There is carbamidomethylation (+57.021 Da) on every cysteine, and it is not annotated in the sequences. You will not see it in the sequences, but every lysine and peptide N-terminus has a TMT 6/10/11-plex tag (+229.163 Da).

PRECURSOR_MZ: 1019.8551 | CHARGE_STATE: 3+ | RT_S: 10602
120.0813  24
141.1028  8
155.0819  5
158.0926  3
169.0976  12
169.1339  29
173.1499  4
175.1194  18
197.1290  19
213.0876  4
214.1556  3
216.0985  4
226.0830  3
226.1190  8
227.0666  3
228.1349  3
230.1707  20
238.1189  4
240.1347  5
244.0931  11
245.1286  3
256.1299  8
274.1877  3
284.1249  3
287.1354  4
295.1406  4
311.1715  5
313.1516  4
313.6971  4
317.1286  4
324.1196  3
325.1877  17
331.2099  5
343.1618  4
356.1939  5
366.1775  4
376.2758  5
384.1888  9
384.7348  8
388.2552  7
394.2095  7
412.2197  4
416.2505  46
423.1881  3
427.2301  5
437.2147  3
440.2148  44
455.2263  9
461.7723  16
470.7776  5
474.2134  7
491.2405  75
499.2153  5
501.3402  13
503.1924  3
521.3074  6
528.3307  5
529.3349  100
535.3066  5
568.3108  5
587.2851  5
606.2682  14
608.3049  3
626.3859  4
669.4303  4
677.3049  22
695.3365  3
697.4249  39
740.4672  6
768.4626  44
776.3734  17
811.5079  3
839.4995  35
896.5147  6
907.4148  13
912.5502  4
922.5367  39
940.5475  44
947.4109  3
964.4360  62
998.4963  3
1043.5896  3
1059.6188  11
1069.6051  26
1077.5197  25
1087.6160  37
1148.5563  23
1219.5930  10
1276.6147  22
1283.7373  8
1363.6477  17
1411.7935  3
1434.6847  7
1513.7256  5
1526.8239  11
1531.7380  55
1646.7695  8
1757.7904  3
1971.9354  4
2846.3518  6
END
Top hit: WLPAAATFPVQDPASGAALGMVADCGVR (99%)
PTMs: only the fixed ones
Chemical formula: C133[13C]4H214N35[15N]O39S2
Precursor mass error: +0.6 ppm
Share of listed intensity explained: 88%
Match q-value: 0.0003
Protein: Succinate-semialdehyde dehydrogenase, mitochondrial (ALDH5A1, P51649)
Organism: Homo sapiens
Stretches of unproven order: P9-V10
Peak identities: b2 = 529.3349, y4 = 491.2405, y9 = 964.4360, y16 = 1531.7380, b1 = 416.2505, b5 = 768.4626, b7 = 940.5475, int. PVQD = 440.2148, b7-H2O = 922.5367, b4 = 697.4249, b8 = 1087.6160, b6 = 839.4995, int. PV-CO = 169.1339, b8-H2O = 1069.6051, y10 = 1077.5197, imm(F) = 120.0813, y11 = 1148.5563, y6 = 677.3049, y13 = 1276.6147, cleaved tag = 230.1707, int. PV = 197.1290, y1 = 175.1194, y14 = 1363.6477, int. PVQ = 325.1877, y7 = 776.3734, y5 = 606.2682, a2 = 501.3402, y8 = 907.4148, int. PA = 169.0976, int. QD = 244.0931, a8 = 1059.6188, b12 = 1526.8239, y12 = 1219.5930, int. PASGAA = 455.2263, int. PASGA = 384.1888, b10 = 1283.7373, int. PAS = 256.1299, int. PA-CO = 141.1028, y17 = 1646.7695, y4-NH3 = 474.2134, y15 = 1434.6847, a1 = 388.2552, a5 = 740.4672, int. PAA = 240.1347, y3 = 331.2099, int. PAAA = 311.1715, y16-H2O = 1513.7256, int. VQD = 343.1618, int. ASG = 216.0985, a7 = 912.5502, int. PASG = 313.1516, int. PAAAT = 412.2197, int. CGV = 317.1286, int. ASGA = 287.1354, int. PAS-H2O = 238.1189, a4 = 669.4303, b3 = 626.3859, int. DP = 213.0876, int. FP = 245.1286, a6 = 811.5079, y18-NH3 = 1757.7904, int. VQ = 228.1349, y9-NH3 = 947.4109, int. PVQDPA = 608.3049, y2 = 274.1877, b11 = 1411.7935, y1-NH3 = 158.0926, int. DPA = 284.1249

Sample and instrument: This sample is of Homo sapiens origin. Sample details: material: lung tissue; clinical group: never-smoker lung adenocarcinoma without EGFR or ALK alteration; extract: tryptic peptides, high-pH reversed-phase fraction, global proteome; fraction: 18. Digestion enzyme: trypsin. Data were collected with HCD fragmentation on Q Exactive.